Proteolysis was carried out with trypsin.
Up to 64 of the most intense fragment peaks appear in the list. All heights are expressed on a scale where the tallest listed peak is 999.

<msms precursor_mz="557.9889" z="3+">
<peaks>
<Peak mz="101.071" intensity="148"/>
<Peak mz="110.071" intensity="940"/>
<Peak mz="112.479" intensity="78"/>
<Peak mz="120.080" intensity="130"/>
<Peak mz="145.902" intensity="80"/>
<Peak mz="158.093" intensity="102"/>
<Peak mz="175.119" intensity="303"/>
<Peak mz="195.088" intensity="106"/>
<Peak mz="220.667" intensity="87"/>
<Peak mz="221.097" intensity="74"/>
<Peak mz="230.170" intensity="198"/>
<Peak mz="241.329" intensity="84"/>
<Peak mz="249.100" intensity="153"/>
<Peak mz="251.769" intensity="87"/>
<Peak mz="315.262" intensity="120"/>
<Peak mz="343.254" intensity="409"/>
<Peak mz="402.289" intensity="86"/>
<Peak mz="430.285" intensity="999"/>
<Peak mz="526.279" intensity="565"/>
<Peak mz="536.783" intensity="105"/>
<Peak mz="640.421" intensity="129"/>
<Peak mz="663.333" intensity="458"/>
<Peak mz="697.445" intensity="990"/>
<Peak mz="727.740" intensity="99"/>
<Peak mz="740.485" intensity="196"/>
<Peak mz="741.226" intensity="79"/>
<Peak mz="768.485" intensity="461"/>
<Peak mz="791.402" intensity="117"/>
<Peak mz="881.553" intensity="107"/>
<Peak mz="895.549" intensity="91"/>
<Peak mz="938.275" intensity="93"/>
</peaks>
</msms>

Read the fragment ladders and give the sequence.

The precursor at m/z 557.9889 with charge 3+ has a neutral mass of 1670.945 Da.

The y-ion series, read from the C-terminus, with a start of 19.018 (water plus a proton):
y1 175.119: +156.101 = R
y 526.279: +351.160 = an unread stretch
y 663.333: +137.054 = H
y 791.402: +128.069 = Q
From the end of the y ladder to the whole peptide (MH+): 880.55 = an unread stretch

Series: b; read from: N-terminus; start: a proton (1.007):
b1 343.254: +342.247 = L/I with the terminal +229.16
b2 430.285: +87.031 = S
b4 640.421: +210.136 = a gap that could be L/I + P
b5 697.445: +57.024 = G
b6 768.485: +71.040 = A
b7 881.553: +113.068 = L/I

Reading, N- to C-terminus: (tmt)-LS<gap 210.136>GALQH<gap 351.160>R (unresolved stretches are given as masses). L stands for leucine or isoleucine, which have the same mass.

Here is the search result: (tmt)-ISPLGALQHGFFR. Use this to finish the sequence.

The gap of 210.136 is PL, calculated 210.137.
The gap of 351.160 is GFF, calculated 351.158.
The peptide's calculated mass is 1670.946 Da.

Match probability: 99%
Annotation:
175.119 → y1
526.279 → y4
663.333 → y5
791.402 → y6
343.254 → b1
430.285 → b2
640.421 → b4
697.445 → b5
768.485 → b6
881.553 → b7
158.093 → y1-NH3
315.262 → a1
402.289 → a2
740.485 → a6
195.088 → int(HG)
101.071 → imm Q
110.071 → imm H
120.080 → imm F
230.170 → intact tag